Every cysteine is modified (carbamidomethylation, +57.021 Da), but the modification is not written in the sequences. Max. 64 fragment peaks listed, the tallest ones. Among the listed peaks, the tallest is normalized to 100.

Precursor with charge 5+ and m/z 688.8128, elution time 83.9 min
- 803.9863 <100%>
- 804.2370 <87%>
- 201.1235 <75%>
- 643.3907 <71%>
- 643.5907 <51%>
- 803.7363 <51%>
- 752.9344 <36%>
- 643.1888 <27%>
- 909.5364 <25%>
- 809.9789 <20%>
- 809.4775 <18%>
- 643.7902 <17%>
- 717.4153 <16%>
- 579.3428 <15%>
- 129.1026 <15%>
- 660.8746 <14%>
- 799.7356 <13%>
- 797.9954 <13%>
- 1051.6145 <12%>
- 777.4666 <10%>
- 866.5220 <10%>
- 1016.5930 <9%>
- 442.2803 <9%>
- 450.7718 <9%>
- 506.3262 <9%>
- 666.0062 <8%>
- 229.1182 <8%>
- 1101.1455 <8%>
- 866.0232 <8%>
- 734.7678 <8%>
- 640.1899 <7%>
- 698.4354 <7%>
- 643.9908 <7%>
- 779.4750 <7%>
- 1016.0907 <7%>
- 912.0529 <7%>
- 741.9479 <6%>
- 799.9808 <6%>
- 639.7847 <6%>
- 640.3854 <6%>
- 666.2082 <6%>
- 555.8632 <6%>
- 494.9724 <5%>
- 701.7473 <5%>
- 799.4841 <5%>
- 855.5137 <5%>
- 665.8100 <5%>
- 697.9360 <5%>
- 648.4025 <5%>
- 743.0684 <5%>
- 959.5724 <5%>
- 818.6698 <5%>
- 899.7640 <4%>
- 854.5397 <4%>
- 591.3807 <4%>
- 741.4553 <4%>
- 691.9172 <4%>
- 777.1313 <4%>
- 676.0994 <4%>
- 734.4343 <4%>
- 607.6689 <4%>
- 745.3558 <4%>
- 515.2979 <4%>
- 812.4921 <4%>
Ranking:
- DIPGVRFKVVKVANVSLLALYKEKKERPRS, 90%
Elemental formula: C157H267N45O41; Calculated monoisotopic mass: 3439.0191 Da; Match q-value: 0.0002; Protein: Small ribosomal subunit protein uS12 (LOC113494599, A0A7E5VKI7); Protein positions: 114-143; Neutral mass: 3439.028 Da; Residues the ladder does not order: P3-V10, N14-V15, K22-E23, K24-S30
Peaks accounted for:
m/z 201.12: a2
m/z 229.12: b2
m/z 450.77: y7 2+
m/z 579.34: y9 2+
m/z 643.19: y28 5+
m/z 643.39: y28 5+ isotope
m/z 643.59: y28 5+ 2nd isotope
m/z 643.79: y28 5+ 3rd isotope
m/z 660.87: y10 2+
m/z 665.81: y29 5+
m/z 666.01: y29 5+ isotope
m/z 666.21: y29 5+ 2nd isotope
m/z 717.42: y11 2+
m/z 734.43: y19 3+
m/z 734.77: y19 3+ isotope
m/z 752.93: y12 2+
m/z 777.13: y20 3+
m/z 777.47: y20 3+ isotope
m/z 809.48: y13 2+
m/z 809.98: y13 2+ isotope
m/z 855.51: b16 2+
m/z 866.02: y14 2+
m/z 866.52: y14 2+ isotope
m/z 909.54: y15 2+
m/z 912.05: b17 2+
m/z 1016.09: y17 2+
m/z 1016.59: y17 2+ isotope
m/z 1051.61: y18 2+
m/z 1101.15: y19 2+

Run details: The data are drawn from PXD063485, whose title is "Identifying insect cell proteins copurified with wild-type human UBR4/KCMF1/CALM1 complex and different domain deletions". Origin (species): Trichoplusia ni. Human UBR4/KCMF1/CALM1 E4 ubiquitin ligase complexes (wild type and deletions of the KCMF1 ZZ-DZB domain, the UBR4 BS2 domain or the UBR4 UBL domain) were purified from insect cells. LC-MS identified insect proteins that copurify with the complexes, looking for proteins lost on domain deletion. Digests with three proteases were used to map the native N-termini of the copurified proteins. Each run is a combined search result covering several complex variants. Conditions of this sample: strain: High Five cells; material: purified recombinant human UBR4/KCMF1/CALM1 complex with copurified insect proteins; extract: HisTrap affinity and size-exclusion purification. Digestion enzyme: Asp-N. The spectra come from Orbitrap Exploris 480, and fragmentation was by HCD.